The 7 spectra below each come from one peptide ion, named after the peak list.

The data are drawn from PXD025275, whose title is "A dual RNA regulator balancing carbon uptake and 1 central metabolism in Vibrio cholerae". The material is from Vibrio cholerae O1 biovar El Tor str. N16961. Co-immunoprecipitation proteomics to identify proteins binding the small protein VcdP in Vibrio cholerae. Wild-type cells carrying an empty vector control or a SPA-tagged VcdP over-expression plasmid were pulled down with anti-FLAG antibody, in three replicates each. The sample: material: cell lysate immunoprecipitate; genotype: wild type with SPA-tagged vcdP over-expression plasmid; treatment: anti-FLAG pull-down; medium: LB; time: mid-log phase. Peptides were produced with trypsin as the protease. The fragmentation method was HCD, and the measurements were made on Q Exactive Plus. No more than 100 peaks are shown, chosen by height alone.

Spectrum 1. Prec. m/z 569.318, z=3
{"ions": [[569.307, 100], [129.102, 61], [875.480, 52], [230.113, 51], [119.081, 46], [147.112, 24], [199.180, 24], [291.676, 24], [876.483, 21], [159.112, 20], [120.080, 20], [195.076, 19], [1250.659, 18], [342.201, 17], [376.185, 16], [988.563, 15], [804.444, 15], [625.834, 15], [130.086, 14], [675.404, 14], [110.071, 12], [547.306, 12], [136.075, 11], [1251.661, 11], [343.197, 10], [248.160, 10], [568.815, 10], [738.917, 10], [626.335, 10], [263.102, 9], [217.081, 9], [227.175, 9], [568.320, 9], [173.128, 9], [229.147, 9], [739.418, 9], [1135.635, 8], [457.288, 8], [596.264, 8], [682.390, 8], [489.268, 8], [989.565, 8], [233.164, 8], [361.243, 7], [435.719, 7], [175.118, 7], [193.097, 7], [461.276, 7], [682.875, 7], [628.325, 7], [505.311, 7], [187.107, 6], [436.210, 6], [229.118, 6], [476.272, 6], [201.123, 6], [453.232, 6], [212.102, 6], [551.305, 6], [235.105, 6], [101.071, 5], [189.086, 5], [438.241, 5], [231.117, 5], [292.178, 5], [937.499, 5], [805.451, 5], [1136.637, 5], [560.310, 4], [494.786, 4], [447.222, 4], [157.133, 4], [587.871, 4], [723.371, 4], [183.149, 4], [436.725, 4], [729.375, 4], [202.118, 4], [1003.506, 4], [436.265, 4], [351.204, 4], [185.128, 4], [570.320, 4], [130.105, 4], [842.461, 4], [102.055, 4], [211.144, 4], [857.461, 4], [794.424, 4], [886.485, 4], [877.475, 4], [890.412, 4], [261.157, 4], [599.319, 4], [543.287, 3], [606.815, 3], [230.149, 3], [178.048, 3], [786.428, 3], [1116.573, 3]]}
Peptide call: TQLIDFIAEKADLTK (0.99)
Mods: none | Share of listed intensity explained: 49%
Interpreted peaks: y1 147.112 | y2 248.160 | y3 361.243 | y4 476.272 | y5 547.306 | y6 675.404 | y7 804.444 | y8 875.480 | y8++ 438.241 | y9 988.563 | y9++ 494.786 | y10 1135.635 | y11 1250.659 | y11++ 625.834 | y13++ 738.917 | b2 230.113 | b3 343.197 | y1-H2O 129.102 | y1-NH3 130.086 | y2-H2O 230.149 | y7-H2O 786.428 | b2-H2O 212.102 | a2 202.118 | internal-LID 342.201 | internal-IDF 376.185 | internal-DFIA 447.222 | internal-LIDF 489.268 | Q immonium 101.071 | E immonium 102.055 | F immonium 120.080 | y1-H2O isotope 130.105 | b2 isotope 231.117 | y11++ isotope 626.335 | y13++ isotope 739.418 | y7 isotope 805.451 | y8 isotope 876.483 | y9 isotope 989.565 | y10 isotope 1136.637 | y11 isotope 1251.661

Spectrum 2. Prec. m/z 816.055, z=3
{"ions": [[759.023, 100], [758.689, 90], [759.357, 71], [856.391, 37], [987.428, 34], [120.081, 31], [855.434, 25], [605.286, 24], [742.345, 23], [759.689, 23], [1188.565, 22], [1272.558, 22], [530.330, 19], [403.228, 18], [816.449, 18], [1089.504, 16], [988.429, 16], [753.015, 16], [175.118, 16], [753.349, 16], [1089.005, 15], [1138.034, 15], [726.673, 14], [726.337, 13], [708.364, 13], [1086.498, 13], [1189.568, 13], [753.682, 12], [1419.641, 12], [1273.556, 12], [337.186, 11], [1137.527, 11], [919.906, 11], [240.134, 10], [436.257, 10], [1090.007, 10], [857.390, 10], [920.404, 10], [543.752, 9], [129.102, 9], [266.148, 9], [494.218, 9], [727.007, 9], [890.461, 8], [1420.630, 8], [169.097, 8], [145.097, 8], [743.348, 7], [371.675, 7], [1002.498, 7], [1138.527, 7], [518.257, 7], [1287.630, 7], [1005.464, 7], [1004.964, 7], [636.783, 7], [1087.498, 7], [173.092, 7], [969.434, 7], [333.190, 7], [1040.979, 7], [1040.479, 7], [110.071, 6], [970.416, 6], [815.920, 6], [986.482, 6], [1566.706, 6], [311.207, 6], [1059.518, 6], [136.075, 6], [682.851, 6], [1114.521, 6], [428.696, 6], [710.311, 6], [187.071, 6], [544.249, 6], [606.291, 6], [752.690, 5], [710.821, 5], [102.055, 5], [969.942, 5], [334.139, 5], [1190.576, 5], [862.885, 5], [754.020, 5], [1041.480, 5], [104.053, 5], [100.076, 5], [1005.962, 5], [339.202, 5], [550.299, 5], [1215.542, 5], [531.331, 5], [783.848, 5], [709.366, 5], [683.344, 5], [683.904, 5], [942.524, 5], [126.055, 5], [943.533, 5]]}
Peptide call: ATPPAAVNSAFFGEVMNHSDVER (0.99)
Mods: none | Share of listed intensity explained: 74%
Interpreted peaks: y1 175.118 | y3 403.228 | y4 518.257 | y5 605.286 | y6 742.345 | y6++ 371.675 | y7 856.391 | y7++ 428.696 | y8 987.428 | y8++ 494.218 | y9 1086.498 | y9++ 543.752 | y10 1215.542 | y11 1272.558 | y11++ 636.783 | y12++ 710.311 | y13 1566.706 | y13++ 783.848 | y15++ 862.885 | y16++ 919.906 | y17++ 969.434 | y18++ 1004.964 | y19++ 1040.479 | y20++ 1089.005 | y20+++ 726.337 | y21++ 1137.527 | y21+++ 758.689 | b2 173.092 | a2 145.097 | internal-PA 169.097 | internal-GE 187.071 | internal-PAA 240.134 | internal-PPA 266.148 | internal-FGE 334.139 | internal-PPAA 337.186 | internal-PAAV 339.202 | internal-PPAAV 436.257 | internal-PPAAVN 550.299 | E immonium 102.055 | M immonium 104.053 | H immonium 110.071 | F immonium 120.081 | y5 isotope 606.291 | y20+++ isotope 726.673 | y20+++ 2nd isotope 727.007 | y6 isotope 743.348 | y21+++ isotope 759.023 | y21+++ 2nd isotope 759.357 | y21+++ 3rd isotope 759.689 | y7 isotope 857.390 | y16++ isotope 920.404 | y17++ isotope 969.942 | y8 isotope 988.429 | y18++ isotope 1005.464 | y18++ 2nd isotope 1005.962 | y19++ isotope 1040.979 | y19++ 2nd isotope 1041.480 | y9 isotope 1087.498 | y20++ isotope 1089.504 | y20++ 2nd isotope 1090.007 | y21++ isotope 1138.034 | y21++ 2nd isotope 1138.527 | y11 isotope 1273.556

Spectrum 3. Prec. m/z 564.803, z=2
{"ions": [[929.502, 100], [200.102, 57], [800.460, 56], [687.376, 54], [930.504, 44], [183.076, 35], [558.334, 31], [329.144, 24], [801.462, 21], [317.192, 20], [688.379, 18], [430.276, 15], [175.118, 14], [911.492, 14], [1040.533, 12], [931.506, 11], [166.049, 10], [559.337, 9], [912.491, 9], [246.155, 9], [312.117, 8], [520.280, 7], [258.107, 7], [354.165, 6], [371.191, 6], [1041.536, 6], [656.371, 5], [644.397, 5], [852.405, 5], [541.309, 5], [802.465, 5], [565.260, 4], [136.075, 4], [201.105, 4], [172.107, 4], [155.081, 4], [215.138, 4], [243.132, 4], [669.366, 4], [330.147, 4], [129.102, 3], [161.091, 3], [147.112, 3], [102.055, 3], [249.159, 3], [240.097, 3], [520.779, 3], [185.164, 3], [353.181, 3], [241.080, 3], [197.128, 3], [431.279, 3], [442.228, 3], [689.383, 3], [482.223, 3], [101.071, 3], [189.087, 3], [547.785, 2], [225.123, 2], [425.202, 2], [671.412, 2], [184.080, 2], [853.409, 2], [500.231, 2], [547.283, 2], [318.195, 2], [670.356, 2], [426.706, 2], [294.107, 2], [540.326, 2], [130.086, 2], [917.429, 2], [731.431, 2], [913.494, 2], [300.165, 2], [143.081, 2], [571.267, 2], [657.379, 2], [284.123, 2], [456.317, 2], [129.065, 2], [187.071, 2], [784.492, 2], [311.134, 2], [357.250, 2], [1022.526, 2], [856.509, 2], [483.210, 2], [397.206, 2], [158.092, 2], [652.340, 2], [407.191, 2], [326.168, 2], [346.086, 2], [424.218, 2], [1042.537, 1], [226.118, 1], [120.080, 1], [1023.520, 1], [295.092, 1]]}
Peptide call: AQELEQIAAR (0.99)
Mods: none | Share of listed intensity explained: 84%
Interpreted peaks: y1 175.118 | y2 246.155 | y3 317.192 | y4 430.276 | y5 558.334 | y6 687.376 | y7 800.460 | y8 929.502 | b2 200.102 | b3 329.144 | b4 442.228 | b5 571.267 | y1-NH3 158.092 | y3-NH3 300.165 | y5-NH3 541.309 | y6-H2O 669.366 | y6-NH3 670.356 | y8-H2O 911.492 | y9-NH3 1040.533 | y9-H2O++ 520.280 | b2-NH3 183.076 | b3-H2O 311.134 | b3-NH3 312.117 | b4-H2O 424.218 | b4-NH3 425.202 | a2 172.107 | internal-AA 143.081 | internal-EL-CO 215.138 | internal-EL-H2O 225.123 | internal-QE-H2O 240.097 | internal-EL 243.132 | internal-QE 258.107 | internal-QEL-H2O 353.181 | internal-QEL 371.191 | internal-QELE 500.231 | Q immonium 101.071 | E immonium 102.055 | b2-NH3 isotope 184.080 | b2 isotope 201.105 | y3 isotope 318.195 | b3 isotope 330.147 | y4 isotope 431.279 | y9-H2O++ isotope 520.779 | y5 isotope 559.337 | y6 isotope 688.379 | y6 2nd isotope 689.383 | y7 isotope 801.462 | y7 2nd isotope 802.465 | y8-H2O isotope 912.491 | y8-H2O 2nd isotope 913.494 | y8 isotope 930.504 | y8 2nd isotope 931.506 | y9-NH3 isotope 1041.536 | y9-NH3 2nd isotope 1042.537

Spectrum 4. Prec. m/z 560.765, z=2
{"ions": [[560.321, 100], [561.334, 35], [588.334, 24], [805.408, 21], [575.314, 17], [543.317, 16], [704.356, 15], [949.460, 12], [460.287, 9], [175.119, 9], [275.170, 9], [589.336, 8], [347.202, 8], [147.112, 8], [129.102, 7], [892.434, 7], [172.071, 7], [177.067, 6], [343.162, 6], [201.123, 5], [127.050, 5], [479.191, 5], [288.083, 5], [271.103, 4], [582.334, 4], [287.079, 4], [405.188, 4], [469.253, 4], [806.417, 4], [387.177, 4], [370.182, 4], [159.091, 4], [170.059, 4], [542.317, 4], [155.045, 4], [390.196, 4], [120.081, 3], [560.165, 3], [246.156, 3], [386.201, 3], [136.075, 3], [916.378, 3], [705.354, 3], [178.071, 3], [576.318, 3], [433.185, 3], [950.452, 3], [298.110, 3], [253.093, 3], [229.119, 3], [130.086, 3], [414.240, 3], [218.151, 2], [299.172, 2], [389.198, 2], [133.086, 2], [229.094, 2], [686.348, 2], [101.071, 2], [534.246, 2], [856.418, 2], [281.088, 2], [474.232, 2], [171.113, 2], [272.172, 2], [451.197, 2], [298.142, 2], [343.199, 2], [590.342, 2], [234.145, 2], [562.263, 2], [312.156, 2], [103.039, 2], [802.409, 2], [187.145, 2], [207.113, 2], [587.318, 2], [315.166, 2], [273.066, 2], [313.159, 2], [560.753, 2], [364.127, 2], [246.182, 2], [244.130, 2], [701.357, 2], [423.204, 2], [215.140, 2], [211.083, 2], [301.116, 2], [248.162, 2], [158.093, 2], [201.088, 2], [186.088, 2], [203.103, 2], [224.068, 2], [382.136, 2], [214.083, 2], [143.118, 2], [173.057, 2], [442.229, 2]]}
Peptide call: GNGSTEDITAR (0.99)
Mods: none | Share of listed intensity explained: 25%
Interpreted peaks: y1 175.119 | y2 246.156 | y3 347.202 | y4 460.287 | y5 575.314 | y6 704.356 | y7 805.408 | y8 892.434 | y9 949.460 | b2 172.071 | b3 229.094 | y1-NH3 158.093 | y6-H2O 686.348 | b2-NH3 155.045 | b3-H2O 211.083 | b4-H2O 298.110 | y5 isotope 576.318 | y6 isotope 705.354 | y7 isotope 806.417

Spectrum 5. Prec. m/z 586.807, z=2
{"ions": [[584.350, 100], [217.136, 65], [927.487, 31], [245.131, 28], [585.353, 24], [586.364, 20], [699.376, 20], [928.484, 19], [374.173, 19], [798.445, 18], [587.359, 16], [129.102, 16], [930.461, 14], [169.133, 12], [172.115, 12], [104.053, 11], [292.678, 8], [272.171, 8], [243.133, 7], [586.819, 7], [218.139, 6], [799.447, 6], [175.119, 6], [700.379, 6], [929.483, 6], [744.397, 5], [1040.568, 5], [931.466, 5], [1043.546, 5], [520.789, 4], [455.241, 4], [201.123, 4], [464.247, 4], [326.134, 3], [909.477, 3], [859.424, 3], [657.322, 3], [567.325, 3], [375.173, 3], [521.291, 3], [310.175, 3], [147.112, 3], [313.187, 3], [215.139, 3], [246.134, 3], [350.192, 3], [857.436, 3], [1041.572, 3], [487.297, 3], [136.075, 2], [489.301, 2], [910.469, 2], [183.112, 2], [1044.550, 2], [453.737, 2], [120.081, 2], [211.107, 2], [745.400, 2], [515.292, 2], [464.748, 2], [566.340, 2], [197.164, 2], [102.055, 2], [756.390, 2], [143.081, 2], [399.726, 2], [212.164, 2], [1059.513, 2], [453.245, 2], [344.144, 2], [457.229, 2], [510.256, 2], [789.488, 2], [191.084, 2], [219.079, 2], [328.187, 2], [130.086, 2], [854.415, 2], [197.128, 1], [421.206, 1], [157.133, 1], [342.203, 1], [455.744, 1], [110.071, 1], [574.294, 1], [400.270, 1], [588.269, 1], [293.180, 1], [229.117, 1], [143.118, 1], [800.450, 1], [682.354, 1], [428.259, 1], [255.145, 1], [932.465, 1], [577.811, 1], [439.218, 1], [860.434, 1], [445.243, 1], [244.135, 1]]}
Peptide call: LMATVFAEYK (0.99)
Mods: none | Share of listed intensity explained: 24%
Interpreted peaks: y1 147.112 | y2 310.175 | y3 439.218 | y4 510.256 | y5 657.322 | y6 756.390 | y7 857.436 | y9 1059.513 | b2 245.131 | y1-H2O 129.102 | y1-NH3 130.086 | y3-H2O 421.206 | y8-H2O 910.469 | a2 217.136 | E immonium 102.055 | M immonium 104.053 | F immonium 120.081 | Y immonium 136.075 | a2 isotope 218.139 | b2 isotope 246.134
Likely also present: MLEVDPSKPR (2+), giving y1 175.119 | y2 272.171 | b3 374.173 | y4 487.297 | y5 584.350 | b5 588.269 | y6 699.376 | y7 798.445 | y8 927.487 | y9 1040.568

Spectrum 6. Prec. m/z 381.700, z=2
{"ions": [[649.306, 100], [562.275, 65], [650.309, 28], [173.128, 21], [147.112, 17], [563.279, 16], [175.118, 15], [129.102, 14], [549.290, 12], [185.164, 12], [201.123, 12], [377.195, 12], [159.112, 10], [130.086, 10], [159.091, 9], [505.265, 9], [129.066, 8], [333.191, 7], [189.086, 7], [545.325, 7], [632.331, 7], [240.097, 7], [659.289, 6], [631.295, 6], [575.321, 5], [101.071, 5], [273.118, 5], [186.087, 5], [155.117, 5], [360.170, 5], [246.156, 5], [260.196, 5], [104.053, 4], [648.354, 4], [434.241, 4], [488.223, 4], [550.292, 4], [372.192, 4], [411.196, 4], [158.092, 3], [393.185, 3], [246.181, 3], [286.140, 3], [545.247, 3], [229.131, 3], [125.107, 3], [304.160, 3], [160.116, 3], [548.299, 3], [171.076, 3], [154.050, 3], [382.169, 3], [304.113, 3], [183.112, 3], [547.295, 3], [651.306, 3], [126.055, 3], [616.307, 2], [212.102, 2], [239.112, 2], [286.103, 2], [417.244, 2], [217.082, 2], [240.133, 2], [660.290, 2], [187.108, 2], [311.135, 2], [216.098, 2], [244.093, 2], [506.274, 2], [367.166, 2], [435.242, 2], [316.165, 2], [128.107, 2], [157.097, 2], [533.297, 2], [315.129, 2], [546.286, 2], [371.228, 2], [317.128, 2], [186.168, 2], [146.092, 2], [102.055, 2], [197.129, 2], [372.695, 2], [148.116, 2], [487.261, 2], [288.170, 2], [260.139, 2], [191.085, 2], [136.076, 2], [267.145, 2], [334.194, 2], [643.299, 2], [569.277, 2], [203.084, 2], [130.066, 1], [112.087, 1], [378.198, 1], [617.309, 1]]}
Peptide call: LSGQMAR (0.99)
Mods: none | Share of listed intensity explained: 53%
Interpreted peaks: y1 175.118 | y2 246.156 | y3 377.195 | y5 562.275 | y6 649.306 | b2 201.123 | y1-NH3 158.092 | y2-NH3 229.131 | y3-NH3 360.170 | y4-NH3 488.223 | y5-NH3 545.247 | y6-H2O 631.295 | b2-H2O 183.112 | b3-H2O 240.133 | a2 173.128 | internal-GQ 186.087 | internal-MA 203.084 | internal-SGQ 273.118 | internal-GQM 317.128 | Q immonium 101.071 | M immonium 104.053 | R-NH3 immonium 112.087 | y3 isotope 378.198 | y5 isotope 563.279 | y6 isotope 650.309

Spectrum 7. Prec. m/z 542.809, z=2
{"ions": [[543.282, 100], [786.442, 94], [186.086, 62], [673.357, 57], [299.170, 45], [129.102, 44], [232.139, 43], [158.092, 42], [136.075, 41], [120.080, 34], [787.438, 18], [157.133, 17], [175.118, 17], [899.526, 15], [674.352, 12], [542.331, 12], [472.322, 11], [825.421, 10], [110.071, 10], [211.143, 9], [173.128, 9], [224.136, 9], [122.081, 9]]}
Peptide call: NAIINIVDGR (0.99)
Mods: none | Share of listed intensity explained: 52%
Interpreted peaks: y1 175.118 | y2 232.139 | y6 673.357 | y7 786.442 | y8 899.526 | b2 186.086 | b3 299.170 | a2 158.092